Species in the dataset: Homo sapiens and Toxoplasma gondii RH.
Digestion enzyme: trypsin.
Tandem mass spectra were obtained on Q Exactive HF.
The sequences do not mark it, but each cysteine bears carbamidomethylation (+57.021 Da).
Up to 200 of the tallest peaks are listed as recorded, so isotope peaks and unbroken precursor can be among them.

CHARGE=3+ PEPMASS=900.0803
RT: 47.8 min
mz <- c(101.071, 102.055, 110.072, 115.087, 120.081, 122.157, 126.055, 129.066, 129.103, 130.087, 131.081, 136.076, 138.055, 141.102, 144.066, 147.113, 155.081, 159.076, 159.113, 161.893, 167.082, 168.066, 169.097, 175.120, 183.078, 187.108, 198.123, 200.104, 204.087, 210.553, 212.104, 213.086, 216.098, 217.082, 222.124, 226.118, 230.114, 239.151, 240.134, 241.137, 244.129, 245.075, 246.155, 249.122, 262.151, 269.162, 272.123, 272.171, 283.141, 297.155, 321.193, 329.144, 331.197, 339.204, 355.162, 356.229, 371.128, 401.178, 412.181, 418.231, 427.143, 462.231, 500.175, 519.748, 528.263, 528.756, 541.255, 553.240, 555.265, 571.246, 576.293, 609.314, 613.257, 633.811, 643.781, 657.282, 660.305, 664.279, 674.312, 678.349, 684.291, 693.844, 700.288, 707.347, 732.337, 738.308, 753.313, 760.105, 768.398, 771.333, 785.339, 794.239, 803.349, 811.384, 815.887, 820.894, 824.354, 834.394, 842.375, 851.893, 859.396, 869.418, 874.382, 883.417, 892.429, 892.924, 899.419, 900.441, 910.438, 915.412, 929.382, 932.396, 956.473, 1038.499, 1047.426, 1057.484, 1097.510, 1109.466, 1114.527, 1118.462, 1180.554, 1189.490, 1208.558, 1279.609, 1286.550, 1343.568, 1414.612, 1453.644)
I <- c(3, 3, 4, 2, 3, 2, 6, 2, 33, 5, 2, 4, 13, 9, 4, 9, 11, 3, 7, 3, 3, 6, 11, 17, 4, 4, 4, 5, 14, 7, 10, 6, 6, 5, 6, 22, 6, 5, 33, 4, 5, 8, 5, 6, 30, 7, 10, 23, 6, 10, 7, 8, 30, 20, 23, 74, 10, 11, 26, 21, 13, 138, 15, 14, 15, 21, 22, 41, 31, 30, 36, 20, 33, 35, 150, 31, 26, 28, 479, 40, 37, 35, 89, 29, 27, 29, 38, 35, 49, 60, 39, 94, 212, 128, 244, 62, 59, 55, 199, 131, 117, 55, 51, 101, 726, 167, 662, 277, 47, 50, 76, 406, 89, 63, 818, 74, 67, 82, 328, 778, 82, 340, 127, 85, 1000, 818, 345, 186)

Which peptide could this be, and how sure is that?
QKVPGGSGSGAEAASAGPAADEEPDAESR
Estimated probability: 99%

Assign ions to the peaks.
a1	101.071
Imm-E	102.055
b2-H2O++	120.081
int. GA	129.066
int. AS-CO	131.081
int. PA-CO	141.102
int. PG	155.081
int. AS	159.076
int. PA	169.097
y1	175.120
int. PGG	212.104
int. PD	213.086
int. SGA	216.098
int. ES	217.082
int. AGP	226.118
int. AAS	230.114
b2-H2O	239.151
b2-NH3	240.134
b2-NH3 isotope	241.137
int. DE	245.075
y2	262.151
int. AEA	272.123
int. AGPA	297.155
y6-NH3++	329.144
b3-NH3	339.204
int. PAAD	355.162
b3	356.229
y4	462.231
b12-NH3++	519.748
b12++	528.263
b13-NH3++	555.265
b15-H2O++	633.811
y12++	643.781
y6-NH3	657.282
y6	674.312
y7-H2O	785.339
y7	803.349
y8	932.396
y9	1047.426
y10	1118.462
b14-NH3	1180.554
y11	1189.490
y12	1286.550
y13	1343.568
y14	1414.612